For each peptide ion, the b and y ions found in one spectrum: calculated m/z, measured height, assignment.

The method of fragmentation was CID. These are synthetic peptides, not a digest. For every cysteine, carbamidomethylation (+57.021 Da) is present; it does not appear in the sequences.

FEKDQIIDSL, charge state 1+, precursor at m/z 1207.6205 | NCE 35
```
• 405.21  30 b3
• 520.24  110 b4
• 648.30  110 b5
• 688.39  50 y6
• 761.38  569 b6
• 803.41  20 y7
• 874.47  809 b7
• 931.51  250 y8
• 989.49  999 b8
• 1060.55  20 y9
• 1076.53  539 b9
```

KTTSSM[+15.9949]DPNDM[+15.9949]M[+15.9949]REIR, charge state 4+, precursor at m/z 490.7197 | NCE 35
```
• 230.15  30 b2
• 287.18  20 y4(2+)
• 288.20  30 y2
• 326.65  50 b6(2+)
• 331.20  50 b3
• 366.17  80 y8(3+)
• 384.17  350 b7(2+)
• 398.52  999 y9(3+)
• 418.23  50 b4
• 432.69  30 b8(2+)
• 434.21  60 y6(2+)
• 436.86  190 y10(3+)
• 505.26  80 b5
• 515.21  70 b13(3+)
• 543.89  50 y13(3+)
• 547.23  20 b10(2+)
• 548.75  120 y8(2+)
• 558.23  10 b14(3+)
• 577.58  30 y14(3+)
• 597.27  809 y9(2+)
• 611.26  40 y15(3+)
• 652.30  60 b6
• 654.79  480 y10(2+)
• 728.30  50 y11(2+)
• 767.32  190 b7
```

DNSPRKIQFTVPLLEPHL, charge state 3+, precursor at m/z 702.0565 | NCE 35
```
• 230.08  40 b2
• 269.16  60 y2
• 317.11  20 b3
• 366.21  330 y3
• 406.22  10 b7(2+)
• 409.74  80 y7(2+)
• 414.16  20 b4
• 459.28  40 y8(2+)
• 470.25  30 b8(2+)
• 495.26  30 y4
• 543.79  70 b9(2+)
• 570.26  200 b5
• 583.33  30 y10(2+)
• 594.31  30 b10(2+)
• 608.34  80 y5
• 643.85  380 b11(2+)
• 647.36  20 y11(2+)
• 692.37  230 b12(2+)
• 721.42  40 y6
• 748.91  50 b13(2+)
• 805.46  50 b14(2+)
• 811.44  90 b7
• 818.48  999 y7
• 846.00  10 y14(2+)
• 869.98  619 b15(2+)
• 894.53  30 y15(2+)
• 917.55  90 y8
• 918.50  100 b16(2+)
• 938.05  20 y16(2+)
• 939.50  30 b8
• 987.03  20 b17(2+)
• 1018.59  50 y9
• 1086.57  30 b9
• 1165.66  20 y10
• 1187.62  10 b10
• 1286.69  90 b11
```

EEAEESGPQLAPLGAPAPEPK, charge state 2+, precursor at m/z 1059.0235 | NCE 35
```
• 459.17  20 b4
• 470.26  130 y4
• 488.78  20 y10(2+)
• 524.30  10 y11(2+)
• 541.30  40 y5
• 588.21  10 b5
• 638.35  240 y6
• 675.25  50 b6
• 693.39  10 y14(2+)
• 709.39  50 y7
• 721.90  30 y15(2+)
• 732.27  30 b7
• 765.42  20 y16(2+)
• 766.41  130 y8
• 829.32  50 b8
• 879.49  40 y9
• 894.46  70 y18(2+)
• 929.98  100 y19(2+)
• 957.38  70 b9
• 976.55  999 y10
• 994.50  190 y20(2+)
• 1047.58  340 y11
• 1070.46  30 b10
• 1141.50  360 b11
• 1160.67  100 y12
• 1288.73  20 y13
• 1351.64  50 b13
• 1385.78  140 y14
• 1408.66  40 b14
• 1442.80  160 y15
• 1479.70  130 b15
• 1529.83  100 y16
• 1647.79  80 b17
• 1658.87  20 y17
• 1858.95  10 y19
• 1873.88  40 b19
• 1970.93  20 b20
```

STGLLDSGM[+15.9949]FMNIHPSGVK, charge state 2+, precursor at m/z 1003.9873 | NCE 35
```
• 303.20  26 y3
• 359.19  77 b4
• 390.23  128 y4
• 472.28  77 b5
• 487.29  999 y5
• 491.76  13 y9(2+)
• 565.29  13 y10(2+)
• 587.30  128 b6
• 624.35  538 y6
• 638.81  64 y11(2+)
• 667.32  51 y12(2+)
• 674.34  38 b7
• 710.84  90 y13(2+)
• 731.36  102 b8
• 737.43  230 y7
• 760.85  26 b14(2+)
• 768.35  166 y14(2+)
• 809.37  77 b15(2+)
• 824.89  243 y15(2+)
• 851.47  307 y8
• 852.89  166 b16(2+)
• 878.39  128 b9
• 881.40  192 b17(2+)
• 909.95  410 y17(2+)
• 930.93  256 b18(2+)
• 960.47  589 y18(2+)
• 982.51  269 y9
• 1025.46  38 b10
• 1129.58  26 y10
• 1156.50  77 b11
• 1270.54  154 b12
• 1276.62  166 y11
• 1333.64  205 y12
• 1383.63  243 b13
• 1420.67  448 y13
• 1520.69  794 b14
• 1535.70  307 y14
• 1617.74  26 b15
• 1648.78  77 y15
• 1704.77  26 b16
• 1761.79  38 b17
• 1860.86  26 b18
```

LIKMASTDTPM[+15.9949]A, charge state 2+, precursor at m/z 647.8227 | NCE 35
```
• 227.18  50 b2
• 237.09  60 y2
• 334.14  949 y3
• 355.27  70 b3
• 373.22  20 b7(2+)
• 430.73  20 b8(2+)
• 435.19  330 y4
• 481.25  50 b9(2+)
• 486.31  150 b4
• 529.78  40 b10(2+)
• 534.74  90 y10(2+)
• 550.22  60 y5
• 557.35  699 b5
• 591.28  100 y11(2+)
• 603.30  430 b11(2+)
• 738.30  599 y7
• 745.43  240 b7
• 809.33  120 y8
• 860.45  400 b8
• 940.38  370 y9
• 961.50  999 b9
• 1058.56  50 b10
• 1068.47  340 y10
```

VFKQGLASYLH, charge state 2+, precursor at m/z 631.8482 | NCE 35
```
• 247.14  40 b2
• 269.16  50 y2
• 337.21  20 b6(2+)
• 375.24  70 b3
• 432.22  170 y3
• 503.30  340 b4
• 508.78  999 y9(2+)
• 519.26  230 y4
• 554.31  10 b10(2+)
• 560.32  40 b5
• 582.31  340 y10(2+)
• 590.29  350 y5
• 673.40  150 b6
• 703.38  90 y6
• 744.44  130 b7
• 760.40  619 y7
• 831.47  110 b8
• 888.46  330 y8
• 994.54  80 b9
• 1016.55  230 y9
• 1107.62  440 b10
```

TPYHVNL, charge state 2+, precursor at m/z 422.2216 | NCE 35
```
• 132.10  60 y1
• 199.11  70 b2
• 246.14  120 y2
• 299.65  20 b5(2+)
• 345.21  50 y3
• 356.67  999 b6(2+)
• 362.17  30 b3
• 371.70  490 y6(2+)
• 482.27  30 y4
• 499.23  90 b4
• 598.30  250 b5
• 645.34  200 y5
• 712.34  260 b6
• 742.39  80 y6
```

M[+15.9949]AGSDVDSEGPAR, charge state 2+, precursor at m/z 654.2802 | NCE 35
```
• 219.08  175 b2
• 276.10  54 b3
• 343.21  175 y3
• 363.13  108 b4
• 400.23  594 y4
• 478.16  216 b5
• 529.27  203 y5
• 545.24  81 y11(2+)
• 577.23  297 b6
• 580.76  27 y12(2+)
• 616.30  500 y6
• 692.26  189 b7
• 731.33  999 y7
• 779.29  54 b8
• 830.40  500 y8
• 908.33  270 b9
• 945.43  419 y9
• 965.35  81 b10
• 1032.46  419 y10
• 1089.48  688 y11
• 1133.44  95 b12
• 1160.52  67 y12
```

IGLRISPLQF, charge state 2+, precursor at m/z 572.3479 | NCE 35
```
• 277.19  40 b5(2+)
• 294.14  40 y2
• 369.24  20 b7(2+)
• 425.78  40 b8(2+)
• 440.30  20 b4
• 487.30  20 y8(2+)
• 489.81  999 b9(2+)
• 504.28  150 y4
• 553.38  40 b5
• 591.31  30 y5
• 640.41  190 b6
• 704.40  10 y6
• 850.55  160 b8
• 978.61  30 b9
```

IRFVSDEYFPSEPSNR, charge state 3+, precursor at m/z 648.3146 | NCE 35
```
• 393.69  999 y7(2+)
• 467.22  340 y8(2+)
• 473.25  350 y4
• 505.75  160 b8(2+)
• 516.33  20 b4
• 548.76  20 y9(2+)
• 579.28  999 b9(2+)
• 602.29  90 y5
• 603.36  30 b5
• 627.81  120 b10(2+)
• 671.33  60 b11(2+)
• 689.32  120 y6
• 718.39  20 b6
• 735.85  420 b12(2+)
• 784.38  10 b13(2+)
• 786.37  879 y7
• 847.43  40 b7
• 884.91  20 b15(2+)
• 933.44  60 y8
• 1010.49  210 b8
• 1096.51  10 y9
• 1157.56  460 b9
```

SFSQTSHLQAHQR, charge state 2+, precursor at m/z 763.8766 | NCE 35
```
• 303.18  170 y2
• 376.71  60 y6(2+)
• 388.17  70 b7(2+)
• 440.24  559 y3
• 450.20  30 b4
• 488.76  130 y8(2+)
• 508.74  50 b9(2+)
• 511.27  619 y4
• 539.28  270 y9(2+)
• 544.26  20 b10(2+)
• 551.25  110 b5
• 603.31  50 y10(2+)
• 612.79  90 b11(2+)
• 638.28  150 b6
• 639.33  769 y5
• 646.83  879 y11(2+)
• 676.82  80 b12(2+)
• 720.36  20 y12(2+)
• 752.42  999 y6
• 775.34  220 b7
• 888.42  539 b8
• 889.48  909 y7
• 976.51  999 y8
• 1016.48  420 b9
• 1077.55  500 y9
• 1087.52  410 b10
• 1205.61  200 y10
• 1224.58  250 b11
• 1292.65  90 y11
• 1352.63  260 b12
```

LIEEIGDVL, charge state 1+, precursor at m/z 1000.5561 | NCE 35
```
• 485.26  40 b4
• 516.30  30 y5
• 598.34  70 b5
• 645.35  20 y6
• 655.37  30 b6
• 770.39  160 b7
• 774.39  40 y7
• 869.46  999 b8
• 887.47  20 y8
```

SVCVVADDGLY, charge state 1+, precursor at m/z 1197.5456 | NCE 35
```
• 347.14  10 b3
• 446.21  40 b4
• 545.28  160 b5
• 582.24  10 y5
• 616.31  90 b6
• 653.28  110 y6
• 731.34  130 b7
• 752.35  80 y7
• 846.37  140 b8
• 851.41  20 y8
• 903.39  220 b9
• 1011.45  90 y9
• 1016.47  999 b10
```